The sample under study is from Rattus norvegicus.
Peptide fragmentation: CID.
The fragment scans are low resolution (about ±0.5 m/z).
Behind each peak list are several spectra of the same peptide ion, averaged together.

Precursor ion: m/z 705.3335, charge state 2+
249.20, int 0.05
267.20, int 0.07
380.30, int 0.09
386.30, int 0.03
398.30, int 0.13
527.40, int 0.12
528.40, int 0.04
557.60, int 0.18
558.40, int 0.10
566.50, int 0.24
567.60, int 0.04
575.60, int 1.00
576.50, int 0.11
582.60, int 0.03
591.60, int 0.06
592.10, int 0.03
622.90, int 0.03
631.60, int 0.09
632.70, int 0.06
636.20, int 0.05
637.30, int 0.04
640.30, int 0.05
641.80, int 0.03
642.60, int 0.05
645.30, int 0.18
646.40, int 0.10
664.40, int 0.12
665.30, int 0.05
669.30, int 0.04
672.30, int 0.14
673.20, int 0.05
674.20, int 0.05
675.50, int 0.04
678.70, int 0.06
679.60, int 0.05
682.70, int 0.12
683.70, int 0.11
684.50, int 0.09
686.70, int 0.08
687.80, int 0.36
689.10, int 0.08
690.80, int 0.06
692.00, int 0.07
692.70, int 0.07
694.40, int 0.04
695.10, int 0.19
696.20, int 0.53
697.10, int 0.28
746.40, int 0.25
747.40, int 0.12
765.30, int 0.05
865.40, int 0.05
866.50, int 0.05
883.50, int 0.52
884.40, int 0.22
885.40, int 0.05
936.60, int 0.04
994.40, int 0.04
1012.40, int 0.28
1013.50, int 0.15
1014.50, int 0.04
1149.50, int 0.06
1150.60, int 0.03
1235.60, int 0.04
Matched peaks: 645.30 -> y5+, 746.40 -> y6+ +T, 883.50 -> y7+ +H, 1012.40 -> y8+ +E, 1149.50 -> y9+ +H, 575.60 -> y9++, 398.30 -> b3+ +FLH, 527.40 -> b4+ +E, 664.40 -> b5+ +H, 765.30 -> b6+ +T, 1235.60 -> b10+, 865.40 -> y7-H2O+, 566.50 -> y9-H2O++, 380.30 -> b3-H2O+, 696.20 -> precursor-H2O++, 528.40 -> b4+ 13C, 665.30 -> b5+ 13C, 884.40 -> y7+ 13C, 1013.50 -> y8+ 13C, 1150.60 -> y9+ 13C
What it could be:
1. FLHEHTSGYYR - 99%
Molecular formula: C65H88N18O18
Calculated mass: 1408.6524 Da
Bonds covered: 6 of 10
Residues the ladder does not order: F1-L2, S7-Y10